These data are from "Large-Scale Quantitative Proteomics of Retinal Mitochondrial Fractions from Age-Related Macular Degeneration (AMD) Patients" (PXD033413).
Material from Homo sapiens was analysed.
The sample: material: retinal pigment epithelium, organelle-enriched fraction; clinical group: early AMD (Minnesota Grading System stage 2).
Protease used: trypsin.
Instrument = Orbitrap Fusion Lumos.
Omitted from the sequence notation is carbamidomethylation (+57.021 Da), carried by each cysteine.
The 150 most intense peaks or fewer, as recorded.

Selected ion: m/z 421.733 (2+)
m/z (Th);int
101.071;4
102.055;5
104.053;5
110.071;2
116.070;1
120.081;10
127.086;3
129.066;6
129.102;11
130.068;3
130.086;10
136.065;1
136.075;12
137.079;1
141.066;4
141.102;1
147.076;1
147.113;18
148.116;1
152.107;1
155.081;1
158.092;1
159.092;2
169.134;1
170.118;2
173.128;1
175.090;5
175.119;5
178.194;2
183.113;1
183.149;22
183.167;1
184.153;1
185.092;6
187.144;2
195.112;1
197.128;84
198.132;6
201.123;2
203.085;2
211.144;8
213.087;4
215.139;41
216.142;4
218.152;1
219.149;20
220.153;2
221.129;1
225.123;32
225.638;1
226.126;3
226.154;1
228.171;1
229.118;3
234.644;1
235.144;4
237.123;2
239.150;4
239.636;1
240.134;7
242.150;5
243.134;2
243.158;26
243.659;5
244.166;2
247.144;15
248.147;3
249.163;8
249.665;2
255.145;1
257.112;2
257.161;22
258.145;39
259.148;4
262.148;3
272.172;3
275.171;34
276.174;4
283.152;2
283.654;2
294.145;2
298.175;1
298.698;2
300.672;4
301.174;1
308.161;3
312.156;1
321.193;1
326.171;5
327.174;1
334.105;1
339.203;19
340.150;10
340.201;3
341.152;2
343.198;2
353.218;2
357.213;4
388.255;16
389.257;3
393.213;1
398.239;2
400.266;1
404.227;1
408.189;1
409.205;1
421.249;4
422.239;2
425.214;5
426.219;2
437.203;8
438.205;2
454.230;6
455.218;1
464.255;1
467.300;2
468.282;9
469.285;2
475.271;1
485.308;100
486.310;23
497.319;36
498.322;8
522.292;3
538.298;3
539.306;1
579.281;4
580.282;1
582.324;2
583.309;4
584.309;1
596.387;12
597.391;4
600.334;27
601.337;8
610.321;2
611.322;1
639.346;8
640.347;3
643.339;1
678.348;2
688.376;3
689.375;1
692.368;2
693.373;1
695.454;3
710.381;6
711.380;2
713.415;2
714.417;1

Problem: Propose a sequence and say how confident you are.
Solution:
1) ELDPIQK: high

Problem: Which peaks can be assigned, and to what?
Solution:
147.113	y1
275.171	y2
388.255	y3
485.308	y4
243.158	y4++
600.334	y5
300.672	y5++
713.415	y6
357.213	y6++
243.134	b2
455.218	b4
129.102	y1-H2O
130.086	y1-NH3
257.161	y2-H2O
258.145	y2-NH3
467.300	y4-H2O
468.282	y4-NH3
234.644	y4-NH3++
582.324	y5-H2O
583.309	y5-NH3
225.123	b2-H2O
340.150	b3-H2O
437.203	b4-H2O
678.348	b6-H2O
102.055	a1
215.139	a2
183.149	int. PI-CO
185.092	int. DP-CO
201.123	int. LD-CO
211.144	int. PI
213.087	int. DP
229.118	int. LD
242.150	int. IQ
326.171	int. LDP
339.203	int. PIQ
454.230	int. DPIQ
101.071	imm Q
148.116	y1 isotope
184.153	int. PI-CO isotope
216.142	a2 isotope
226.126	b2-H2O isotope
243.659	y4++ isotope
259.148	y2-NH3 isotope
276.174	y2 isotope
301.174	y5++ isotope
327.174	int. LDP isotope
341.152	b3-H2O isotope
389.257	y3 isotope
438.205	b4-H2O isotope
469.285	y4-NH3 isotope
486.310	y4 isotope
584.309	y5-NH3 isotope
601.337	y5 isotope
714.417	y6 isotope
Likely interfering peptide: FVVPKPR (2+, m/z 421.76): y1 175.119, b2 247.144, y2 272.172, y3 400.266, y4 497.319, y5 596.387, y6 695.454